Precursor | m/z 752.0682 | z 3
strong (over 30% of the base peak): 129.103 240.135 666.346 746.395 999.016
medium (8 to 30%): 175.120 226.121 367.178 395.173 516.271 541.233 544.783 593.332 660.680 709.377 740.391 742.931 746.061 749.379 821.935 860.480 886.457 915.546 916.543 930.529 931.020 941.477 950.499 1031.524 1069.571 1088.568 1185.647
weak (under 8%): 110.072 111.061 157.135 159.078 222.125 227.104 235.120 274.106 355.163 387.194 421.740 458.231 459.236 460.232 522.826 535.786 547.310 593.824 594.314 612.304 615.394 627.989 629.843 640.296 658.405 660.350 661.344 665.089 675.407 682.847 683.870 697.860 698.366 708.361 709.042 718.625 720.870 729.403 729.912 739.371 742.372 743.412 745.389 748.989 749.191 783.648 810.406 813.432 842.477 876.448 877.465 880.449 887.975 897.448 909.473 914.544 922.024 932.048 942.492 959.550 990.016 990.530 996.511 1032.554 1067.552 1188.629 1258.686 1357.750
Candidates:
- EKPQEGEVVAVGPGKMEKGER: highly likely
Modified residues: none
Elemental formula: C95H160N28O33S
Calculated monoisotopic mass: 2253.1423 Da
Mass error: +17.9 ppm
Intensity explained: 52%
Backbone bonds with an ion: 13 of 20
From protein: Co-chaperonin GroES (groES, A0A8S0XB40)
Residues: 33-53
Observed mass: 2253.183 Da
Peak identities: 175.120 y(1); 749.379 y(6); 877.465 y(7); 1031.524 y(9); 516.271 y(9)^2; 1088.568 y(10); 544.783 y(10)^2; 594.314 y(11)^2; 1258.686 y(12); 629.843 y(12)^2; 1357.750 y(13); 821.935 y(16)^2; 886.457 y(17)^2; 950.499 y(18)^2; 999.016 y(19)^2; 666.346 y(19)^3; 709.042 y(20)^3; 612.304 b(5); 897.448 b(8); 996.511 b(9); 1067.552 b(10); 459.236 y(8)-NH3^2; 535.786 y(10)-H2O^2; 813.432 y(16)-NH3^2; 941.477 y(18)-H2O^2; 990.016 y(19)-H2O^2; 240.135 b(2)-H2O; 810.406 b(16)-NH3^2; 746.061 prec-H2O^3; 746.395 prec-NH3^3; 355.163 internal PQE; 541.233 internal PQEGE; 640.296 internal PQEGEV; 709.377 y(20)^3 iso1

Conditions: The sample was obtained from Acididesulfobacillus acetoxydans. Recorded for this sample: strain: DSM 29876; material: cells; medium: anoxic basal medium with glycerol and yeast extract; time: mid-exponential phase; treatment: sulfate as electron acceptor (20 mM sulfate). The digest was prepared with trypsin. Data were collected with HCD fragmentation on Orbitrap Exploris 480.